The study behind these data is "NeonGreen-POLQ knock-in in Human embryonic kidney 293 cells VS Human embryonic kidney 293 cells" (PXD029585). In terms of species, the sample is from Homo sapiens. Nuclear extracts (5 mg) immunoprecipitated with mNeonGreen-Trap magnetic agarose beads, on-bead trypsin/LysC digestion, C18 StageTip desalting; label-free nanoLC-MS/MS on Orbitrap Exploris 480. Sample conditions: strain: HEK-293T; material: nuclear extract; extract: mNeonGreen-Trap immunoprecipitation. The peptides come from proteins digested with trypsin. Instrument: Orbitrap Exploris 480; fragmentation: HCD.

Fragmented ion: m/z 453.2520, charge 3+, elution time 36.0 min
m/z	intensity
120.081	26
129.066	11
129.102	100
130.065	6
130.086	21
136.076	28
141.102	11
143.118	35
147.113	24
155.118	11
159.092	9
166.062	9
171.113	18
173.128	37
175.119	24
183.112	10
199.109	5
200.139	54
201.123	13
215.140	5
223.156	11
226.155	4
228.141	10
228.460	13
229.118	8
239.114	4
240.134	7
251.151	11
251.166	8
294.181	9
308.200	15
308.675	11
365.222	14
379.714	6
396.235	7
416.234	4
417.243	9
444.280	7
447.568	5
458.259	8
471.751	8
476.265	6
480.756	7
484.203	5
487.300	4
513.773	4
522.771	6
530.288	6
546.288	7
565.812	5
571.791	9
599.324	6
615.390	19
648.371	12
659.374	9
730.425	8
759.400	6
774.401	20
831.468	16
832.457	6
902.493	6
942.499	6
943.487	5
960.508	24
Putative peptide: NIAVETDVRVNK (almost certain)
Modifications: none; Chemical formula: C57H100N18O20; Calculated mass: 1356.7361 Da; Taxon: Homo sapiens
Annotated peaks: 129.102 (y1-H2O); 130.086 (y1-NH3); 147.113 (y1); 200.139 (a2); 308.200 (y5++); 416.234 (y7++); 471.751 (y8-H2O++); 480.756 (y8++); 530.288 (y9++); 565.812 (y10++); 615.390 (y5); 730.425 (y6); 831.468 (y7); 942.499 (y8-H2O); 943.487 (y8-NH3); 960.508 (y8)
Likely interfering peptide: TVEEKDLEIER, 3+, precursor 454.24. Ions: 175.119 (y1); 201.123 (b2); 417.243 (y3); 546.288 (y4); 659.374 (y5); 774.401 (y6); 902.493 (y7)